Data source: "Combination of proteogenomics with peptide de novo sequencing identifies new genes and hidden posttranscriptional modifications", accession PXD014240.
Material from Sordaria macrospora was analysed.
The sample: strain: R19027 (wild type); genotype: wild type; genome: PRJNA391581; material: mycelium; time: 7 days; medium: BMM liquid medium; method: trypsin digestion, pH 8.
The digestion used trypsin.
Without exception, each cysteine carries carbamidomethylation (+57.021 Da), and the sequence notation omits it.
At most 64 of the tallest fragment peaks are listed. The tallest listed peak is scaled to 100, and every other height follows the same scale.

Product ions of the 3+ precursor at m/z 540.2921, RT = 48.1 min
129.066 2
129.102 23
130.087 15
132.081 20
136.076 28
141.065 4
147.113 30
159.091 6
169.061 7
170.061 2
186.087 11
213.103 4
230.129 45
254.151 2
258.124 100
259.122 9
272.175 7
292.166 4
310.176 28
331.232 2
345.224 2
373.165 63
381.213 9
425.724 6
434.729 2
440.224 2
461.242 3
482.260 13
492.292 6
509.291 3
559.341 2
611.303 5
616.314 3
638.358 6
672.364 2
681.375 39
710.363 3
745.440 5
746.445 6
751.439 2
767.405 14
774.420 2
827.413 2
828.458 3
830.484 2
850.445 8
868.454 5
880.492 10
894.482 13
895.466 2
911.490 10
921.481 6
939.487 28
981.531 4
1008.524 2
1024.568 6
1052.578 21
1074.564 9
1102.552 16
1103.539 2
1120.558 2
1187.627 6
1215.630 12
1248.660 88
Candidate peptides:
1. AWLPARDVVETAYK	99%
Elemental formula: C75H115N19O21
Precursor error: +1.8 ppm
Explained intensity: 56%
Cleavages seen: 8 of 13
Taxon: Sordaria macrospora
Neutral mass: 1617.854 Da
Marked peaks: 129.102 = y1-H2O, 130.087 = y1-NH3, 136.076 = Y immonium, 147.113 = y1, 159.091 = W immonium, 230.129 = a2, 258.124 = b2, 292.166 = y2-H2O, 310.176 = y2, 381.213 = y3, 440.224 = int. PARD, 482.260 = y4, 611.303 = y5, 616.314 = y11-NH3++, 638.358 = int. PARDVV, 672.364 = y12-H2O++, 681.375 = y12++, 774.420 = y13++, 1248.660 = y11